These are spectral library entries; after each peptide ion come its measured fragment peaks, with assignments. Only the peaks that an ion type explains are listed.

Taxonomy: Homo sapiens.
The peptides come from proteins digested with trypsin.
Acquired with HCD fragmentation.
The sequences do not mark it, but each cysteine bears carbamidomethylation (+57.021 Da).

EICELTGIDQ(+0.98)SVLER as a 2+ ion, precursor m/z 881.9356
- 102.056 (125) a(1)
- 133.044 (669) immonium C(cam)
- 175.120 (322) y(1)
- 215.140 (578) a(2)
- 225.125 (159) b(2)-H2O
- 243.136 (173) b(2)
- 262.087 (127) internal-CE-CO
- 274.123 (81) internal-IC
- 290.082 (999) internal-CE
- 304.164 (122) y(2)
- 385.156 (533) b(3)-H2O
- 403.167 (614) b(3)
- 417.248 (219) y(3)
- 504.217 (95) a(4)
- 514.200 (306) b(4)-H2O
- 532.211 (319) b(4)
- 603.349 (208) y(5)
- 728.331 (87) b(6)-H2O
- 732.392 (310) y(6)
- 847.421 (682) y(7)
- 960.509 (172) y(8)
- 1017.527 (851) y(9)
- 1118.575 (766) y(10)
- 1119.578 (900) y(10) isotope
- 1231.667 (184) y(11)
ID confidence: firm, 99%

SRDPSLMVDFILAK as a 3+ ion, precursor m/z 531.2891
- 120.081 (948) immonium F
- 129.102 (145) y(1)-H2O
- 147.113 (202) y(1)
- 157.133 (127) internal-LA-CO
- 185.127 (83) internal-LA
- 199.180 (140) internal-IL-CO
- 201.123 (103) y(2)-NH3
- 218.150 (140) y(2)
- 227.174 (50) internal-IL
- 235.107 (106) internal-DF-CO
- 263.102 (113) internal-DF
- 331.234 (241) y(3)
- 359.166 (201) b(3)
- 362.170 (117) internal-VDF
- 376.185 (227) internal-DFI
- 444.316 (116) y(4)
- 489.270 (52) internal-DFIL
- 525.240 (301) b(5)-H2O
- 543.248 (386) b(5)
- 560.302 (86) y(10)-NH3++
- 591.384 (174) y(5)
- 628.340 (367) a(6)
- 656.335 (999) b(6)
- 706.411 (518) y(6)
- 759.375 (150) a(7)
- 787.374 (481) b(7)
- 805.478 (378) y(7)
- 936.516 (141) y(8)
ID confidence: firm, 99%

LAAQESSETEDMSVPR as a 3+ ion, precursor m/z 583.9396
- 101.072 (146) immonium Q
- 102.056 (801) immonium E
- 104.053 (276) immonium M
- 157.134 (320) a(2)
- 158.093 (77) y(1)-NH3
- 175.120 (909) y(1)
- 185.129 (294) b(2)
- 255.146 (245) y(2)-NH3
- 272.172 (773) y(2)
- 346.124 (188) internal-TED
- 371.241 (255) y(3)
- 458.273 (999) y(4)
- 513.270 (76) b(5)
- 589.314 (532) y(5)
- 669.323 (147) b(7)-H2O
- 704.342 (815) y(6)
- 833.377 (253) y(7)
- 934.427 (174) y(8)
ID confidence: firm, 99%